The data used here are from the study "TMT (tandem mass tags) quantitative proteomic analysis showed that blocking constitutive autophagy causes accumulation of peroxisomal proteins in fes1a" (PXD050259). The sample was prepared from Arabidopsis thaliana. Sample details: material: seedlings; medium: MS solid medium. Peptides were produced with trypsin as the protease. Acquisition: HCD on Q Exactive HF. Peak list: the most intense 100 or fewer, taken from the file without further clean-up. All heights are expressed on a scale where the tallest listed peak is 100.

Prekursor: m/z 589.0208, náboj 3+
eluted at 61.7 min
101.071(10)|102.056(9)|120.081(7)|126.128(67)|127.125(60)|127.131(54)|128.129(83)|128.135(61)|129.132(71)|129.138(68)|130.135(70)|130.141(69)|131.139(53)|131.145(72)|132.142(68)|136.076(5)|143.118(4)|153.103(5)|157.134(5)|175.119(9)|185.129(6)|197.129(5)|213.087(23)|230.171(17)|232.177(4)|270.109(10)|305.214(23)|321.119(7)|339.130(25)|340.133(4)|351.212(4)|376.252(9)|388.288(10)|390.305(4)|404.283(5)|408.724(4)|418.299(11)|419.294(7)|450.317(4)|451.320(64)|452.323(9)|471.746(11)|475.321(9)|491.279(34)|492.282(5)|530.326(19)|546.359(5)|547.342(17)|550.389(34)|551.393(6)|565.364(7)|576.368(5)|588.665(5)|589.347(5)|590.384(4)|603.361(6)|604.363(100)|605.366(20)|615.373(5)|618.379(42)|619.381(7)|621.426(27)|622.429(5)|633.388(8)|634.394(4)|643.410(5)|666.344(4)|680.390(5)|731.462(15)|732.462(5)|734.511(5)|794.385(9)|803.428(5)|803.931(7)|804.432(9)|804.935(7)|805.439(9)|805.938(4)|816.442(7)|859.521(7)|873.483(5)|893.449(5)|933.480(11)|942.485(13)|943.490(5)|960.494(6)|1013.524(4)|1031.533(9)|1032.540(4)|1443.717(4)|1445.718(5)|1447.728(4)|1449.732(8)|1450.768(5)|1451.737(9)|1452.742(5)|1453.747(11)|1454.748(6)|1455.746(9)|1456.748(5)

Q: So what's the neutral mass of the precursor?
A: (m/z − 1.00728) × 3 = 1764.041 Da.

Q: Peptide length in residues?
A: Length: 12 residues.

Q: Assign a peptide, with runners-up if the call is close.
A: (+304.21)-ADLPDGSALAVK(+304.21)
How sure: fairly high, 90%
Close rivals: none close

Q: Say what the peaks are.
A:
mz,ion
451.320,y1+
550.389,y2+
621.426,y3+
734.511,y4+
376.252,b1+
491.279,b2+
604.363,b3+
816.442,b5+
960.494,b7+
1031.533,b8+
942.485,b7-H2O+
1013.524,b8-H2O+
576.368,a3+
270.109,int PDG
305.214,whole tag
126.128,reporter
127.125,reporter
127.131,reporter
128.129,reporter
128.135,reporter
129.132,reporter
129.138,reporter
130.135,reporter
130.141,reporter
131.139,reporter
131.145,reporter
132.142,reporter
452.323,y1+ isotope
492.282,b2+ isotope
551.393,y2+ isotope
605.366,b3+ isotope
622.429,y3+ isotope
943.490,b7-H2O+ isotope
1032.540,b8+ isotope

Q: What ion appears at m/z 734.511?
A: The peak at m/z 734.511 is y4+: the last 4 residues (LAVK), charge 1+.

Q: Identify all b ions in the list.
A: b1, b2, b3, b5, b7 and b8.

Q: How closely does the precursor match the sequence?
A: By calculation the m/z is 589.0166, which means an error of +7.2 ppm.